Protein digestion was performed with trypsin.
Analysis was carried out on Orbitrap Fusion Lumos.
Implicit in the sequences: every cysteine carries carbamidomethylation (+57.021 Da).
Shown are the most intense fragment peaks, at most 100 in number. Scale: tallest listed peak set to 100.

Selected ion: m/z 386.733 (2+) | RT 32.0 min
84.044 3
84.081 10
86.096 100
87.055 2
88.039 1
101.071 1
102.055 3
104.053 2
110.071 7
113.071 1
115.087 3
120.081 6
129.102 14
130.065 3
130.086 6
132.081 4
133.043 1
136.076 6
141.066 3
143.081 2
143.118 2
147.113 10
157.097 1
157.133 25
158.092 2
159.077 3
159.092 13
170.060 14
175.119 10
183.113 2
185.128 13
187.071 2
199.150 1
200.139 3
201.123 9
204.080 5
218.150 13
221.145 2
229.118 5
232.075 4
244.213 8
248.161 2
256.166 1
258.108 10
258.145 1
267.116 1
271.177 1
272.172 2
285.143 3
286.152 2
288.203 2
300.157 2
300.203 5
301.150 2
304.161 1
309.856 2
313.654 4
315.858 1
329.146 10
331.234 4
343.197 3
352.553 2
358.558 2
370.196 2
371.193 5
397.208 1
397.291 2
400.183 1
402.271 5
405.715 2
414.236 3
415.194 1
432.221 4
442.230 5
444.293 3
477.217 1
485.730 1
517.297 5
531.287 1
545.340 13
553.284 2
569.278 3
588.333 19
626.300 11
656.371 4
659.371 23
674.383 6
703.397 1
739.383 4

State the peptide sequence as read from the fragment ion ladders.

Charge 2+ and m/z 386.733 put the neutral mass of the precursor at 771.451 Da.

Reading the y ions from the C-terminus, with water plus a proton (19.018) as the start:
y1 147.113: +128.095 = K
y2 218.150: +71.037 = A
y3 331.234: +113.084 = L/I
y4 402.271: +71.037 = A
y5 517.297: +115.026 = D
y6 588.333: +71.036 = A
y7 659.371: +71.038 = A
Last y -> MH+ (whole peptide): 113.09 = L/I

From a start of one proton (1.007), the b ions read from the N-terminal end:
b2 185.128: +184.121 = a gap that may be A + L/I (this step gives no order)
b3 256.166: +71.038 = A
b4 371.193: +115.027 = D
b5 442.230: +71.037 = A
Beyond the last b ion, up to the whole peptide (MH+, less water): 312.22 = possibly R + R

The peptide that matches is LAADAIAK, with a calculated mass of 771.449 Da. The masses do not tell L from I, so that choice is not read from the ladders.

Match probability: 0.99
Peaks accounted for: immonium K-NH3 (84.081); immonium L/I (86.096); immonium D (88.039); int(AA-CO) (115.087); y1-H2O (129.102); y1-NH3 (130.086); int(AA) (143.081); y1 (147.113); a2 (157.133); int(AD-CO) (159.077); b2 (185.128); int(AD) (187.071); y2-H2O (200.139); y2-NH3 (201.123); y2 (218.150); b3 (256.166); int(AAD) (258.108); int(DAI) (300.157); int(AADA) (329.146); y3 (331.234); a4 (343.197); b4 (371.193); y4 (402.271); a5 (414.236); b5 (442.230); y5 (517.297); y6 (588.333); y7 (659.371)